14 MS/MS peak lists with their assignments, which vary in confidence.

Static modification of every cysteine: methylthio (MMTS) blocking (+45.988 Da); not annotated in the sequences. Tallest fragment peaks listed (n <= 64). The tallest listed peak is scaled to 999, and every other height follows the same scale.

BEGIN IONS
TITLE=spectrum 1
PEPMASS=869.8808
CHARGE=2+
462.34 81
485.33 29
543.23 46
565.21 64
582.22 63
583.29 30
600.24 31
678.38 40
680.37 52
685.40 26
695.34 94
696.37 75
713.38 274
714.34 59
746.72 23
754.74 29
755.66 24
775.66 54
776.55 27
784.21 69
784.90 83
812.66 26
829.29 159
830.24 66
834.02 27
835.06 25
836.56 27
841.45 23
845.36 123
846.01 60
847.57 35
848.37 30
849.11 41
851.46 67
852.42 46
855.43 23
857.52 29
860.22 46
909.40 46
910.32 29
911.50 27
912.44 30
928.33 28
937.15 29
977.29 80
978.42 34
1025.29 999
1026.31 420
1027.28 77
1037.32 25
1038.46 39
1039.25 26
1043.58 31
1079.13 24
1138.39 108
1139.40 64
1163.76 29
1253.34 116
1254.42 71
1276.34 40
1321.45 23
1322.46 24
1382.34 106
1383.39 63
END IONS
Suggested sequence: no reliable match

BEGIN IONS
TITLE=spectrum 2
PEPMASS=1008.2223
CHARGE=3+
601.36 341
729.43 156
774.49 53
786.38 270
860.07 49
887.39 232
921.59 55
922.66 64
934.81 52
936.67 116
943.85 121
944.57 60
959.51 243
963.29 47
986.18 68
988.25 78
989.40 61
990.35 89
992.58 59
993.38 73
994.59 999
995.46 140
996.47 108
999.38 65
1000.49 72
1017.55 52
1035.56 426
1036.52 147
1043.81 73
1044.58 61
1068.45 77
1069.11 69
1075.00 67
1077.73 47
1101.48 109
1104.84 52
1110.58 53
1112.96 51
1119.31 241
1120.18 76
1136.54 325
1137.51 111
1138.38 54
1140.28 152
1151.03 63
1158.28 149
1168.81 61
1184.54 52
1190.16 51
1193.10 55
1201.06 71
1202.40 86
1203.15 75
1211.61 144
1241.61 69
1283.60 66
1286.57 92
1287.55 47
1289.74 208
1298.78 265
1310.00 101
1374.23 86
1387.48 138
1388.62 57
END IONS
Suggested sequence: not identified

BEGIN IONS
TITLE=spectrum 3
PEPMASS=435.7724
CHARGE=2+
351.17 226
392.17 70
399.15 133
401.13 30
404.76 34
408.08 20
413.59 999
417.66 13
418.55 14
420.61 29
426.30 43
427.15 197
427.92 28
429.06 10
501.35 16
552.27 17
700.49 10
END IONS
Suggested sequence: KLQTVGPK
Estimated confidence: 0.45
Alternative assignments: none in contention
Labelled peaks: no assignments

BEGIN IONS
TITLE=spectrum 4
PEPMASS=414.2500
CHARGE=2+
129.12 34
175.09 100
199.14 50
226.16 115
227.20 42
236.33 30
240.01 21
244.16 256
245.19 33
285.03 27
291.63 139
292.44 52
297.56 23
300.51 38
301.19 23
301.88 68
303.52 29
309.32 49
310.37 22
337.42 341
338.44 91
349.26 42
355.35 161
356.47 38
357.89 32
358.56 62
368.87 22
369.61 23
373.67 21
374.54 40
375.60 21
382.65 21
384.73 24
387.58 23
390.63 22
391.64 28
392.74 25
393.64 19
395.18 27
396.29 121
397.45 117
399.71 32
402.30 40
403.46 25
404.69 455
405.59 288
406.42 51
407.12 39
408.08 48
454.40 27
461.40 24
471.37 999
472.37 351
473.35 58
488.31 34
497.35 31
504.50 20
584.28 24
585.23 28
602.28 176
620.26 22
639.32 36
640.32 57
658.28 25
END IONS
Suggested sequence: none found

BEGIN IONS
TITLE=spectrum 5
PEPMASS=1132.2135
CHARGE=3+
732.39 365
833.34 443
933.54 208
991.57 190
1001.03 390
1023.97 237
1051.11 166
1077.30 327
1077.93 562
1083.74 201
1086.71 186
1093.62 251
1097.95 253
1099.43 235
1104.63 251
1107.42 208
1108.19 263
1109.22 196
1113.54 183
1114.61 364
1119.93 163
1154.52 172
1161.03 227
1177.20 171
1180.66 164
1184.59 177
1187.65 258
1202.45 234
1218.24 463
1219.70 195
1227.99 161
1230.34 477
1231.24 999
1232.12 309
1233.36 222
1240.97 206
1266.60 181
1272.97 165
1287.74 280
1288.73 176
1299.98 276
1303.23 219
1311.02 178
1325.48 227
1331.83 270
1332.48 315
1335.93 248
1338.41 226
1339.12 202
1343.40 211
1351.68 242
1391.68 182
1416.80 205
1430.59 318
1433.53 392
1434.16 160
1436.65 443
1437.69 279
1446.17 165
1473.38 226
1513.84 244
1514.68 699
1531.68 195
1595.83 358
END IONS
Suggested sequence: no peptide assigned

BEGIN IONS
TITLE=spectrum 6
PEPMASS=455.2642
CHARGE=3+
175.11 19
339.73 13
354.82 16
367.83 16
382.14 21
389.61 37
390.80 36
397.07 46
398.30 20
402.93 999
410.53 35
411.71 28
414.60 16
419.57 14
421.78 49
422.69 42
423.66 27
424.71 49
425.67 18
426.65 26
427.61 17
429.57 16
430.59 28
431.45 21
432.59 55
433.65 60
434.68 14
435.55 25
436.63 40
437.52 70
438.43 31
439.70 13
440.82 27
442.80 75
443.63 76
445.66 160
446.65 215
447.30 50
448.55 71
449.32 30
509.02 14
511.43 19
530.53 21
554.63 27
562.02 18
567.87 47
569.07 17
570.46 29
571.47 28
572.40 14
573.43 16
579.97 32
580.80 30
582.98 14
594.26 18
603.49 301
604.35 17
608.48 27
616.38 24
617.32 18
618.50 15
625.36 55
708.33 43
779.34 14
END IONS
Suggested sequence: unknown

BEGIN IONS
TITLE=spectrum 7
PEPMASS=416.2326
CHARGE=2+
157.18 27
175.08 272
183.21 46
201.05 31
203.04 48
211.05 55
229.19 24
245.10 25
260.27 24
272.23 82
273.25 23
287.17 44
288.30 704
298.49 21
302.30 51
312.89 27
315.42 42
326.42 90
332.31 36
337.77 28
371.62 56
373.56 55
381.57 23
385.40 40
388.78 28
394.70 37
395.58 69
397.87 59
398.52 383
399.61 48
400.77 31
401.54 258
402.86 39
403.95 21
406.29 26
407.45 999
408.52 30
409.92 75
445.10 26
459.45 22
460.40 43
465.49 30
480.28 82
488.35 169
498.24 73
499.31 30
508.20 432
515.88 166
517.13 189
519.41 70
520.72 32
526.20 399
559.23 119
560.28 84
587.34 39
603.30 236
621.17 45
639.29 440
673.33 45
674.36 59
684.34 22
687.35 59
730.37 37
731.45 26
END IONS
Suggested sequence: EVDSIIR
Estimated confidence: 0.75
Alternative assignments: none in contention
Labelled peaks: y1 +R = 175.08 | y2 +I = 288.30 | y3 +I = 401.54 | y4 +S = 488.35 | y5 +D = 603.30 | b2 +EV = 229.19 | y1-H2O = 157.18 | b2-H2O = 211.05 | b5-H2O = 526.20 | b6-H2O = 639.29 | a2 = 201.05 | prec-H2O++ = 407.45

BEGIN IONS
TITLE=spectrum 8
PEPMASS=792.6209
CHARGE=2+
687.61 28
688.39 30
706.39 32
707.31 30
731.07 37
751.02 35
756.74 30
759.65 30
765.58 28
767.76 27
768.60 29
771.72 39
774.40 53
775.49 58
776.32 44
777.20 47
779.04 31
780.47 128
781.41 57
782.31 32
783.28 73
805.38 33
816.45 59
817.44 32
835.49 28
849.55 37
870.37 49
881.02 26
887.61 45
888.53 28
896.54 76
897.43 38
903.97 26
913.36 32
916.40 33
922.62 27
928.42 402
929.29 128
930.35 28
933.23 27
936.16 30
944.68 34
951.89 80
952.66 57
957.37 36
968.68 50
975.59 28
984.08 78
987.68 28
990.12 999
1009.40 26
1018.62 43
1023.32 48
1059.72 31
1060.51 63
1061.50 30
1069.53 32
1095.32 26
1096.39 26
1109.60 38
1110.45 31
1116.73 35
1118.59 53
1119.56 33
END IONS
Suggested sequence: none found

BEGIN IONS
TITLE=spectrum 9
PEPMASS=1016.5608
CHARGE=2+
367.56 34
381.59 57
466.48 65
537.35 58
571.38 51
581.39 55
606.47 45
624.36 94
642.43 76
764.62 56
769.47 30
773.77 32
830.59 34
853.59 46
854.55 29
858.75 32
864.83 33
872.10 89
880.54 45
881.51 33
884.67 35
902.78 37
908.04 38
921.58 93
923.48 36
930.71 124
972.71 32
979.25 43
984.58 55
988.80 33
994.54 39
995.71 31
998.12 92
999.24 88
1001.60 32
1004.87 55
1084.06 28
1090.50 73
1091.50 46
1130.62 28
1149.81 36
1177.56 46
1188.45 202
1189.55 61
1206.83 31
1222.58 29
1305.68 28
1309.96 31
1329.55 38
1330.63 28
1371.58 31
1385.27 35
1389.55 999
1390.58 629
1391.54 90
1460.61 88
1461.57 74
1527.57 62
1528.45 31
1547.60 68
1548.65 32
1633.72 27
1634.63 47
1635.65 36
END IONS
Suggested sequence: no reliable match

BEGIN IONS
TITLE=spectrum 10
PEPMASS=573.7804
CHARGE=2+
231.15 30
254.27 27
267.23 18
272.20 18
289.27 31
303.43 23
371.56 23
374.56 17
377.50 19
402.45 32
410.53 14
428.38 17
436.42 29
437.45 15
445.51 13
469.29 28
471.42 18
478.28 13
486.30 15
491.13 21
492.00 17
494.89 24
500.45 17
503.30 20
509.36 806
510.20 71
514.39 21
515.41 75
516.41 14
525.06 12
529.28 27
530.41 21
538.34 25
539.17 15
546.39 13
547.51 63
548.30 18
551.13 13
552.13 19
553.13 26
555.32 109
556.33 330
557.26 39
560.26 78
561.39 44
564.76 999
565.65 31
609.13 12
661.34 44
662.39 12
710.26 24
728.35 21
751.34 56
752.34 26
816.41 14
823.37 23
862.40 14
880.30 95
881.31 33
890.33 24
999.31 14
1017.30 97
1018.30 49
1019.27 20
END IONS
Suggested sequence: QQNDTGTINR
Estimated confidence: 0.85
Alternative assignments: none in contention
Elemental formula: C44H75N17O19
Error: +3.3 ppm
Labelled peaks: y2 +NR = 289.27 | y4 +TI = 503.30 | y5 +G = 560.26 | y6 +T = 661.34 | y8 +ND = 890.33 | b4-NH3 = 469.29 | b7-NH3 = 728.35 | prec-H2O++ = 564.76 | y6 iso1 = 662.39

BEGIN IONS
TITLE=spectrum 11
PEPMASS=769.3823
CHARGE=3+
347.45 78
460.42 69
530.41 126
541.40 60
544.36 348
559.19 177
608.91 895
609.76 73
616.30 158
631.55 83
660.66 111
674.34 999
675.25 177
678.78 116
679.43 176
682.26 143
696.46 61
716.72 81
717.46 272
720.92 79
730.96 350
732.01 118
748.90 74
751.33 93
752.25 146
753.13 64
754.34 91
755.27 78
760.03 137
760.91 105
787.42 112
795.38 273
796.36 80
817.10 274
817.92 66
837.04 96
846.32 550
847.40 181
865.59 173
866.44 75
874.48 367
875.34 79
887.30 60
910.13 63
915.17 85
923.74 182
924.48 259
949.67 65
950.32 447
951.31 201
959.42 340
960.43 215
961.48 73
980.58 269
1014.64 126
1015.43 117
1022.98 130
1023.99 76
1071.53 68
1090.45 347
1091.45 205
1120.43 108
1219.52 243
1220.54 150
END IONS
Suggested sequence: TREGNDLYHEMIETGVISLK picked at isotope +1
Estimated confidence: 0.90
Alternative assignments: none in contention
Elemental formula: C99H161N27O34S
Labelled peaks: y5 = 559.19 | y6 +G = 616.30 | y7 +T = 717.46 | y8 +E = 846.32 | y9 +I = 959.42 | y10 +M = 1090.45 | y11 +E = 1219.52 | y12++ +H = 678.78 | y14++ +LY = 817.10 | y15++ +D = 874.48 | b13+++ = 530.41 | y13-H2O++ = 751.33 | y8 iso1 = 847.40 | y9 iso1 = 960.43 | y10 iso1 = 1091.45 | y11 iso1 = 1220.54

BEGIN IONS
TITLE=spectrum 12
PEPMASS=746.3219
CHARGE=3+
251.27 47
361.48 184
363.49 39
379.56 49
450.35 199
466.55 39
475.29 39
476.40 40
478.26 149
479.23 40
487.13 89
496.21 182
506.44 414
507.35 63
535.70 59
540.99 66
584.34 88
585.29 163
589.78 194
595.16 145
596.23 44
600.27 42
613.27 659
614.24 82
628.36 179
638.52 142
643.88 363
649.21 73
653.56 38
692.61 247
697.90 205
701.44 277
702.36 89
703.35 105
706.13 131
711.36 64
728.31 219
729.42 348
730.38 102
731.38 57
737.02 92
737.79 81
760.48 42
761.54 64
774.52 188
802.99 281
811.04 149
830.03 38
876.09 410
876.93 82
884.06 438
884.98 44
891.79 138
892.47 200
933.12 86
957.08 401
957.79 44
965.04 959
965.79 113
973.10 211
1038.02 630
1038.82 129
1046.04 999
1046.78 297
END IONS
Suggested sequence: no confident match

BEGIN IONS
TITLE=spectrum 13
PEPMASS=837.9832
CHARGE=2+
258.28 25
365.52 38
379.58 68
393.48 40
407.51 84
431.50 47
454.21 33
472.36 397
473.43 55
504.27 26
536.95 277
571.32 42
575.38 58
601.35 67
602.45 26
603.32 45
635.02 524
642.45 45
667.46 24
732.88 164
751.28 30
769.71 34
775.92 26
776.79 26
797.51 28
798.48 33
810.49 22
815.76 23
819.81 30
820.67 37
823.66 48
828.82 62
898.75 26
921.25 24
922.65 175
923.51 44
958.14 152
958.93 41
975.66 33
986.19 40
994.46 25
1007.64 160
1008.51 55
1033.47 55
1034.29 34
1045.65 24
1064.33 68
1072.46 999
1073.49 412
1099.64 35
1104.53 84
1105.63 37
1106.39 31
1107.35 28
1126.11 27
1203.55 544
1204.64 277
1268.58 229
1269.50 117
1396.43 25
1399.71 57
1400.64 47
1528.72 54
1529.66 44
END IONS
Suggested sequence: unknown

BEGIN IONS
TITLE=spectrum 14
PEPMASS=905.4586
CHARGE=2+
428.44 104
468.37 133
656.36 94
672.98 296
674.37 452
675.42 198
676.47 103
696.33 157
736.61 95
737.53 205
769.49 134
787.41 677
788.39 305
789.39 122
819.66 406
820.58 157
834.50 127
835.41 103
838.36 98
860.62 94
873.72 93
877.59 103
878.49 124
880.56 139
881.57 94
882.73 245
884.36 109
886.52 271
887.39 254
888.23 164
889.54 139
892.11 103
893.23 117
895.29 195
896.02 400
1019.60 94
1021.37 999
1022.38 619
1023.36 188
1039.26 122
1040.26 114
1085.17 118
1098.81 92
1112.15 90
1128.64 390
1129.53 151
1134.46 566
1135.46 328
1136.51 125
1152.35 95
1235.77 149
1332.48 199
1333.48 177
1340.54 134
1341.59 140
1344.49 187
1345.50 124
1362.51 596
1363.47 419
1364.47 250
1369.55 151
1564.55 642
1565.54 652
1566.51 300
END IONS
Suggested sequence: not identified

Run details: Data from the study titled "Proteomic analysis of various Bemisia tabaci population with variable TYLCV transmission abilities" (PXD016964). The sample was obtained from Bemisia tabaci. Experimental condition: material: whole adult insects; medium: cotton seedlings. Digestion enzyme: trypsin. The mass spectrometer used for acquisition was LTQ Orbitrap Velos. Expect fragment mass errors of up to 0.5 m/z.